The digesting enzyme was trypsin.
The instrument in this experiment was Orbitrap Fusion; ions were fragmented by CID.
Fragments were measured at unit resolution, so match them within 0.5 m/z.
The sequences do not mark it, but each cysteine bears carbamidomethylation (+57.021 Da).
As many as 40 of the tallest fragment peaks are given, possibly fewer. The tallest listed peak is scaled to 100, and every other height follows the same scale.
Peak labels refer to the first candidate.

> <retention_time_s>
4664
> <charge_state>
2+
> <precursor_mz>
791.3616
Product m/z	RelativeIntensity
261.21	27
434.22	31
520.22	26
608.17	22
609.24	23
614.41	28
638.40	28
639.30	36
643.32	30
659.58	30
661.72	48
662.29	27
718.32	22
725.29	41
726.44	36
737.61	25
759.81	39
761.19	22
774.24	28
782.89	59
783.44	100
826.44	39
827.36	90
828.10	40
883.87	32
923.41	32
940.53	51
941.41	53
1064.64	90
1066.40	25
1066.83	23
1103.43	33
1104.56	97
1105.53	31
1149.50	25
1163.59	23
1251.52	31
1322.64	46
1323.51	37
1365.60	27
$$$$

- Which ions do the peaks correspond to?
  {"y4": 434.22, "y6 +GF": 638.40, "y7 +S": 725.29, "y8 +T": 826.44, "y9 +N": 940.53, "y10 +Y": 1103.43, "y12^2 +AM[Oxidation]": 661.72, "y13^2 +L": 718.32, "b2 +FL": 261.21, "a5": 614.41}

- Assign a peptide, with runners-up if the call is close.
  1. FLAM[Oxidation]YNTSGFTDAK, 0.99

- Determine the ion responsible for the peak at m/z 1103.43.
  You are looking at y10 at m/z 1103.43, which corresponds to the last 10 residues (YNTSGFTDAK), charge 1+.

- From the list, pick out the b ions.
  b2.